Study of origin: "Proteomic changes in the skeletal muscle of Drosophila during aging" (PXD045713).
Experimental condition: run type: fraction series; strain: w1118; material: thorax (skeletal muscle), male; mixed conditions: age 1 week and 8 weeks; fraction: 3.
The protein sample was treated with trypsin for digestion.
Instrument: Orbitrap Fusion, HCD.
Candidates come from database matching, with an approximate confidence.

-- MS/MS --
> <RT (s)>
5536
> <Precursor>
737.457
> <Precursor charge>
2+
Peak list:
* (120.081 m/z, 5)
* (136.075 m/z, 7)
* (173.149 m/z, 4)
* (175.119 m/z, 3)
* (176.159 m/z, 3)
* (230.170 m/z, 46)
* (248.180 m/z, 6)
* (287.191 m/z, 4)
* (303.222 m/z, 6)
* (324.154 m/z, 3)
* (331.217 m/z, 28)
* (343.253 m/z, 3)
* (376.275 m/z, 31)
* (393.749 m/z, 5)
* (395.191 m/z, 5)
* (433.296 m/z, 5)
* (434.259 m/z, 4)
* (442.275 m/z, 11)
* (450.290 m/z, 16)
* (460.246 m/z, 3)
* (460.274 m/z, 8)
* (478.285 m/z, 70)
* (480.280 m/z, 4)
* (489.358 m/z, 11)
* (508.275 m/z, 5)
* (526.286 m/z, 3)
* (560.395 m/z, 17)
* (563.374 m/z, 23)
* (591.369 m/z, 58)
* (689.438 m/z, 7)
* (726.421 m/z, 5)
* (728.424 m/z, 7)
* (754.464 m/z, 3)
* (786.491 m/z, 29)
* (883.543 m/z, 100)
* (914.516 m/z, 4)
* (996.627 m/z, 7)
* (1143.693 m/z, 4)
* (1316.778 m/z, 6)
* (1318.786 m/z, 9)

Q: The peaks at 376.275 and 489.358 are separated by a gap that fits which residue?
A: The observed gap, 113.083, agrees with the residue mass of leucine or isoleucine (L/I), 113.084.

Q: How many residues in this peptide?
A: Peptide length = 9 residues.

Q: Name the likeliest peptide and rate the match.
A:
* (tmt)-TFLPPEALK(tmt) (0.99)

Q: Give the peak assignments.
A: 376.28 is y1; 489.36 is y2; 560.40 is y3; 689.44 is y4; 786.49 is y5; 393.75 is y5(2+); 883.54 is y6; 442.28 is y6(2+); 996.63 is y7; 1143.69 is y8; 331.22 is b1; 478.29 is b2; 591.37 is b3; 914.52 is b6; 460.27 is b2-H2O; 303.22 is a1; 450.29 is a2; 563.37 is a3; 324.15 is internal PPE; 395.19 is internal PPEA; 508.28 is internal PPEAL; 120.08 is immonium F; 230.17 is whole tag

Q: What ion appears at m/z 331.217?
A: At m/z 331.217: b1, corresponding to the first residue (T), charge 1+.

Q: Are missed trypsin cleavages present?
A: No.